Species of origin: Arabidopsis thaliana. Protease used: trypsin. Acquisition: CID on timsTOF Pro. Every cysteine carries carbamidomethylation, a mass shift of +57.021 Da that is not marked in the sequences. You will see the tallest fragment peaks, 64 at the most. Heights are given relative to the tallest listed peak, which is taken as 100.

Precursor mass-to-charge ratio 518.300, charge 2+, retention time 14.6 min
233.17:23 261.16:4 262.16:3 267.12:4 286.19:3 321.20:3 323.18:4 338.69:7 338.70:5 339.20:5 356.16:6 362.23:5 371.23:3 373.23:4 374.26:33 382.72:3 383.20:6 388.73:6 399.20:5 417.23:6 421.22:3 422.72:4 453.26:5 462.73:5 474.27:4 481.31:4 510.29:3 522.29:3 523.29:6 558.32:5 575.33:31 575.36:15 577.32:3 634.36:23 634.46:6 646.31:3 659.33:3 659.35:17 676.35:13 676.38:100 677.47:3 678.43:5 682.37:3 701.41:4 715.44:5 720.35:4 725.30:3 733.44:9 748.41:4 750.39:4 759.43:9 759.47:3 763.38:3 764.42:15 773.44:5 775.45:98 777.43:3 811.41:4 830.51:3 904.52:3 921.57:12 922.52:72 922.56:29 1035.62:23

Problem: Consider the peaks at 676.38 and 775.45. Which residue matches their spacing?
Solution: Taking the difference yields 99.07, in agreement with valine (V), residue mass 99.07.

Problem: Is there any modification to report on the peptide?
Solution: Modifications to report: none.

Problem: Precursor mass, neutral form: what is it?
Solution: Neutral mass: 1034.585 Da; formula: (m/z − 1.00728) × 2.

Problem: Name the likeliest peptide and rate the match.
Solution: IFVTNSAKR
Posterior probability: 99%

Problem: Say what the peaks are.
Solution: 374.26 (y3), 575.33 (y5), 676.38 (y6), 338.69 (y6^2), 775.45 (y7), 922.52 (y8), 261.16 (b2), 286.19 (y2-NH3), 659.35 (y6-NH3), 904.52 (y8-H2O), 422.72 (b8-NH3^2)